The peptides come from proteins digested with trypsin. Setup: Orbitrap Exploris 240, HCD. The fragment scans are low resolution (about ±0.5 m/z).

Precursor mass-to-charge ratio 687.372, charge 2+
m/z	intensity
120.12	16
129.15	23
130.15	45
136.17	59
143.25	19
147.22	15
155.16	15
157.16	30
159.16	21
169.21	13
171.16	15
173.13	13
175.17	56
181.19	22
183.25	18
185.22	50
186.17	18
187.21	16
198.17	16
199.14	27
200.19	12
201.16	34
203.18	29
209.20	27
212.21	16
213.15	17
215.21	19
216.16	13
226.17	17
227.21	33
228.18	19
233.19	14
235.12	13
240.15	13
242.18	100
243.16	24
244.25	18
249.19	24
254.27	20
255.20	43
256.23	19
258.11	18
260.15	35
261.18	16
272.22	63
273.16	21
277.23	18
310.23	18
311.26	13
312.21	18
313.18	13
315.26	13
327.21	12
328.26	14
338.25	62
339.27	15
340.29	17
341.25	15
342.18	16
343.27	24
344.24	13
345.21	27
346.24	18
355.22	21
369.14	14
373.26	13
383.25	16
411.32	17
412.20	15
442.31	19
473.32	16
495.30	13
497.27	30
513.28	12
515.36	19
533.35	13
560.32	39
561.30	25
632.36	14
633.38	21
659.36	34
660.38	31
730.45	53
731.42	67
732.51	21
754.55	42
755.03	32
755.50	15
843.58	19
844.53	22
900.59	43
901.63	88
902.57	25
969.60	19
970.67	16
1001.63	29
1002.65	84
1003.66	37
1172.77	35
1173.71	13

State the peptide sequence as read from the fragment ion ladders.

The precursor appears at m/z 687.372 with charge 2+; its neutral mass is 1372.729 Da.

y series, read from the C-terminus, beginning at water plus a proton (19.018):
y2 272.22: +253.20 = possibly P + R (order not shown)
y4 473.32: +201.10 = possibly N + S (order not shown)
y5 560.32: +87.00 = S
y6 659.36: +99.04 = V
y7 730.45: +71.09 = A
y8 843.58: +113.13 = L/I
y9 900.59: +57.01 = G
y10 1001.63: +101.04 = T
Step from the last y ion to MH+: 372.11 = a gap consistent with W + W

Take a proton (1.007) as the start and read the b series from the N-terminus:
b2 203.18: +202.17 = possibly A + M, or C + V, or D + S, or T + T (order not shown)
b3 260.15: +56.97 = G
b4 373.26: +113.11 = L/I
b? 901.63: +528.37 = a stretch of undetermined residues

Combined: {202.17}GLTGLAVS{201.10}{253.20}. These steps give only the mass of each gap. Each L may be isoleucine.

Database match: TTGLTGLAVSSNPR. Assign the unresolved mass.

TT accounts for the 202.17 gap (calc. 202.095).
SN accounts for the 201.10 gap (calc. 201.075).
PR accounts for the 253.20 gap (calc. 253.154).
Calculated mass 1372.731 Da; observed 1372.729 Da.

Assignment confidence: 99%
Ions assigned: [(157.16, "y1-H2O"), (175.17, "y1 or a2"), (185.22, "b2-H2O"), (203.18, "b2"), (242.18, "b3-H2O"), (255.20, "y2-NH3"), (260.15, "b3"), (272.22, "y2"), (345.21, "a4"), (355.22, "b4-H2O"), (373.26, "b4"), (473.32, "y4"), (513.28, "b6-H2O"), (560.32, "y5"), (659.36, "y6"), (730.45, "y7"), (843.58, "y8"), (900.59, "y9"), (901.63, "b10"), (902.57, "b10 isotope"), (1001.63, "y10")]